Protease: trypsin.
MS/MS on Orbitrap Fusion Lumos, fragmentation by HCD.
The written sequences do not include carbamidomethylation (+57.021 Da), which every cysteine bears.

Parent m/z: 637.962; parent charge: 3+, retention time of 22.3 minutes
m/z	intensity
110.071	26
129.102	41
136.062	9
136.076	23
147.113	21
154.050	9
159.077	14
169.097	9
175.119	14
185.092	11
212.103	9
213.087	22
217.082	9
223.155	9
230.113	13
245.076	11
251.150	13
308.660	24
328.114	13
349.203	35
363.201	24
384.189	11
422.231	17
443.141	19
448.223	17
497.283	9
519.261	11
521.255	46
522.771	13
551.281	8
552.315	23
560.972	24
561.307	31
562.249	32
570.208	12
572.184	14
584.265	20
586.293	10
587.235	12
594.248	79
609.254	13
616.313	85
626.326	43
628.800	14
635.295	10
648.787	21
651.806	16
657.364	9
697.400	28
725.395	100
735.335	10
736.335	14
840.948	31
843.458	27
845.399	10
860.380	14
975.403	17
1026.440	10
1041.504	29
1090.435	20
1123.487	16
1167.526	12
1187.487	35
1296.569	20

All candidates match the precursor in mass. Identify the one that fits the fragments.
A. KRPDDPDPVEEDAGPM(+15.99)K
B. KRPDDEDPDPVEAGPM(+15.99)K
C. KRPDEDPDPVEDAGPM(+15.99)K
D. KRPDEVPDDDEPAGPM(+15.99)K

Candidate D.

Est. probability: 99%
Peak labels: 129.102 y1-H2O, 147.113 y1, 169.097 internal PA, 185.092 internal PD-CO, 213.087 internal PD, 217.082 internal DE-CO, 245.076 internal DE, 308.660 y6²⁺, 328.114 internal PDD, 363.201 b6²⁺, 443.141 internal PDDD, 448.223 y4, 497.283 b4, 519.261 y5, 552.315 y6-CH4SO, 562.249 y11-CH4SO²⁺, 572.184 internal PDDDE, 584.265 b10²⁺, 594.248 y11²⁺, 616.313 y6, 626.326 b5, 648.787 b11²⁺, 697.400 a6, 725.395 b6, 860.380 y8, 975.403 y9, 1026.440 y10-CH4SO, 1090.435 y10, 1123.487 y11-CH4SO, 1167.526 b10, 1187.487 y11, 1296.569 b11